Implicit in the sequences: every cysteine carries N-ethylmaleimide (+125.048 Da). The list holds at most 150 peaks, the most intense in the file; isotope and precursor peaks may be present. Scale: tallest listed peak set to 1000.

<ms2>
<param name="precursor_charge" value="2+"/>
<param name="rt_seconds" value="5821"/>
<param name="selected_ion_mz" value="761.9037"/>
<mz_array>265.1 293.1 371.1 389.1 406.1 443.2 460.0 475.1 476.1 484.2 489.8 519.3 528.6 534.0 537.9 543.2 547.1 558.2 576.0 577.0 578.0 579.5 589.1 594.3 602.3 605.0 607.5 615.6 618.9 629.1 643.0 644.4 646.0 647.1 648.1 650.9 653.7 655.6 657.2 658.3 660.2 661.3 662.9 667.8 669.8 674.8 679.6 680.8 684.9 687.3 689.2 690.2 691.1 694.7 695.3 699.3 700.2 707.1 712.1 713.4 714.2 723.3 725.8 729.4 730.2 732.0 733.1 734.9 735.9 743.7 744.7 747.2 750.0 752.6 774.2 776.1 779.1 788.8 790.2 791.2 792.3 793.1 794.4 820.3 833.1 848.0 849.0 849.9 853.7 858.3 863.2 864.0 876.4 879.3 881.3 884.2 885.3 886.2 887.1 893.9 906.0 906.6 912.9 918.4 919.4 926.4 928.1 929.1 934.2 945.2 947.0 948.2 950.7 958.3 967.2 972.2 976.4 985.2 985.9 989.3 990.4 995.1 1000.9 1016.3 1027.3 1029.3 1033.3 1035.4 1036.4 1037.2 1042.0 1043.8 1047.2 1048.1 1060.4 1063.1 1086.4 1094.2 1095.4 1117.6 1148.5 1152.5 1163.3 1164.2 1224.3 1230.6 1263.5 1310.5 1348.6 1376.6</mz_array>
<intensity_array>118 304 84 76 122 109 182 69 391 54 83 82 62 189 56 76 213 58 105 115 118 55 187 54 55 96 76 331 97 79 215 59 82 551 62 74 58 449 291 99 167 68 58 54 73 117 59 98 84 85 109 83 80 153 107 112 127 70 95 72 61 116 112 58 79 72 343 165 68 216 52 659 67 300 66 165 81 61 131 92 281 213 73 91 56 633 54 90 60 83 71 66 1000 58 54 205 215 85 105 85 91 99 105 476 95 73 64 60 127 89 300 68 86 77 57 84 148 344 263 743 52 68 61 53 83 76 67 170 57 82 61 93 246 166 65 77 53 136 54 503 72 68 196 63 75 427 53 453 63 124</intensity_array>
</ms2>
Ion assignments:
- y3, 389.1
- y4, 476.1
- y5, 589.1
- y6, 660.2
- y7, 747.2
- y8, 876.4
- y9, 989.3
- y10, 1117.6
- y11, 1230.6
- y11^2+, 615.6
- b2, 293.1
- b3, 406.1
- b4, 534.0
- b5, 647.1
- b6, 776.1
- b7, 863.2
- b8, 934.2
- b9, 1047.2
- b11, 1263.5
- b12, 1376.6
- y3-H2O, 371.1
- y8-H2O, 858.3
- b5-H2O, 629.1
- b9-H2O, 1029.3
- a2, 265.1
- p-H2O^2+, 752.6
- b5 M+1, 648.1
- y6 M+1, 661.3
- y9 M+1, 990.4
- b9 M+1, 1048.1
Assignment: YEIQLESALSELK
Certainty: confident
Modified residues: none
Molecular formula: C68H111N15O24
Precursor error: +0.1 ppm
Intensity explained: 35%
Backbone bonds with an ion: 11 of 12

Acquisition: Protease for the digest: trypsin. Spectra from Orbitrap Fusion Lumos, fragmentation method CID. Fragment masses are of low resolution, good to about 0.5 m/z.